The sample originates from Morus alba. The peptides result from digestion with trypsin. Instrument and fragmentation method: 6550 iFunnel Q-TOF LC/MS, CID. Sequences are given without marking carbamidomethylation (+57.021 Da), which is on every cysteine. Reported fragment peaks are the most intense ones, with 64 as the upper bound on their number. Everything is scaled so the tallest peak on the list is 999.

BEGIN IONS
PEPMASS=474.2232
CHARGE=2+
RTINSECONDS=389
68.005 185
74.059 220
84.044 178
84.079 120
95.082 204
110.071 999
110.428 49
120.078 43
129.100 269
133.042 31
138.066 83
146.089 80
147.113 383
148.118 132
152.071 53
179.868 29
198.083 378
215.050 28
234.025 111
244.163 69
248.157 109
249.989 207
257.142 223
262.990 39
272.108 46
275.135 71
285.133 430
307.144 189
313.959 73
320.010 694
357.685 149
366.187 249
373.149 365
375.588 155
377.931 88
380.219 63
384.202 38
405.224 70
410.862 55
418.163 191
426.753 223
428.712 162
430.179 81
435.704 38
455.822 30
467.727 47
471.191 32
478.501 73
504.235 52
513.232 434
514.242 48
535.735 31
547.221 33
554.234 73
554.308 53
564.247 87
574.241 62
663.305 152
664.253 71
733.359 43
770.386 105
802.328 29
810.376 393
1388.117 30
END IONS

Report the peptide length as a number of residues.
It contains 7 residues.

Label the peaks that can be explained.
y(1)	147.113
y(2)	307.144
y(4)	564.247
y(5)	663.305
y(6)	810.376
b(2)	285.133
b(3)	384.202
y(4)-NH3	547.221
b(3)-H2O	366.187
a(2)	257.142
Imm-E-H2O	84.044
Imm-H	110.071
Imm-F	120.078
Imm-C(cam)	133.042

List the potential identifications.
HFVEQCK (98%)

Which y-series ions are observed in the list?
y1, y2, y4, y5 and y6.

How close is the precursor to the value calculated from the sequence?
Calculation gives m/z 474.2238, hence an error of -1.3 ppm.

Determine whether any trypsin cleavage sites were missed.
Count: 0.

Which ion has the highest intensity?
The annotation at m/z 110.071 is Imm-H, which stands for the immonium ion of histidine.